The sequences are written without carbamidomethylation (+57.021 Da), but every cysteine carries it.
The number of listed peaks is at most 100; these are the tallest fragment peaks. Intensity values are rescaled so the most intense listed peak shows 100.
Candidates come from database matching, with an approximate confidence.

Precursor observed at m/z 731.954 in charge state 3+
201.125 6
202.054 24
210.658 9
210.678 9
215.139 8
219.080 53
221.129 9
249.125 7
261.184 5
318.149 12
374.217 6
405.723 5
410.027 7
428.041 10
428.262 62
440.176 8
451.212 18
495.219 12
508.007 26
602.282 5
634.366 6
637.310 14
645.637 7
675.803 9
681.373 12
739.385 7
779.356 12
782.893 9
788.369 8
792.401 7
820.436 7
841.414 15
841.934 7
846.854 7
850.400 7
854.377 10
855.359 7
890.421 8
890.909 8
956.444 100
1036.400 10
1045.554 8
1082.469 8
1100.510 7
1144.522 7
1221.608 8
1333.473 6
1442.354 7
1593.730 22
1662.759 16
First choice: AM(ox)VS(ph)PFHSPPST(ph)PSS(ph)PGVR
P(correct): 25%
Lower-ranked matches: AM(ox)VS(ph)PFHS(ph)PPSTPSS(ph)PGVR 25%; AM(ox)VSPFHS(ph)PPST(ph)PSS(ph)PGVR 10%; AM(ox)VS(ph)PFHS(ph)PPSTPS(ph)SPGVR 5%; something unlisted 35%
These differ only in where the modification sits.
Observed mass: 2192.840 Da
Interpreted peaks (top candidate):
- 428.262: y4+
- 855.359: y15++
- 219.080: b2+
- 318.149: b3+
- 681.373: y7-H3PO4+
- 846.854: y15-NH3++

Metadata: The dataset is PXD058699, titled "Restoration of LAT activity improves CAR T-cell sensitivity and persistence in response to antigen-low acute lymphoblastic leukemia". Species of origin: Homo sapiens. Enzyme: trypsin. Acquisition was done on Q Exactive HF-X. The peak lists were processed by MaxQuant, which moves fragments of known charge to their 1+ m/z.